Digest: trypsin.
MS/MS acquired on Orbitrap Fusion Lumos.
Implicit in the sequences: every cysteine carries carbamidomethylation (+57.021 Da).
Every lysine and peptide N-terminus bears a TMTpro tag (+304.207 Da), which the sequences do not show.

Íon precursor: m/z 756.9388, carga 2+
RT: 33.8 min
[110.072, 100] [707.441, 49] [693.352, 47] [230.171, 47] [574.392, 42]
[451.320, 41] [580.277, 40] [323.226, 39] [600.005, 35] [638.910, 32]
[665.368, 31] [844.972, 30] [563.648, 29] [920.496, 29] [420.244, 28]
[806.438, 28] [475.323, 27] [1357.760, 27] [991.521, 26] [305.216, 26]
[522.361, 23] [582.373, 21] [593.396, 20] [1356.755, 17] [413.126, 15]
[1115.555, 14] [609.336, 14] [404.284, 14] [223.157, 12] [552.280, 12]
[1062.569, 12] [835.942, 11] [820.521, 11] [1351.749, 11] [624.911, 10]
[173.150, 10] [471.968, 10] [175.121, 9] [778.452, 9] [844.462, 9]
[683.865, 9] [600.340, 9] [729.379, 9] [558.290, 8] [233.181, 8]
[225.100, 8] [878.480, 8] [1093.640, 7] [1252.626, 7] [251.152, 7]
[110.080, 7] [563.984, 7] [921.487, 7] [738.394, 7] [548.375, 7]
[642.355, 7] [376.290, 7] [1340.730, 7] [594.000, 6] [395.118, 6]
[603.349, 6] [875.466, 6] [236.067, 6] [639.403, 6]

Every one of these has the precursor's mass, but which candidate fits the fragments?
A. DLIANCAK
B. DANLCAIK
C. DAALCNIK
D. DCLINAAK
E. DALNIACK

(D)
The counts of b and y ions that match are 6 for A, 4 for B, 4 for C, 13 for D and 4 for E.

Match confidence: very high, 99%
Fragment assignments: 707.441 = y4, 693.352 = b3, 451.320 = y1, 580.277 = b2, 665.368 = a3, 920.496 = b5, 420.244 = b1, 806.438 = b4, 991.521 = b6, 305.216 = tag ion, 522.361 = y2, 593.396 = y3, 552.280 = a2, 1062.569 = b7, 820.521 = y5, 778.452 = a4, 1093.640 = y7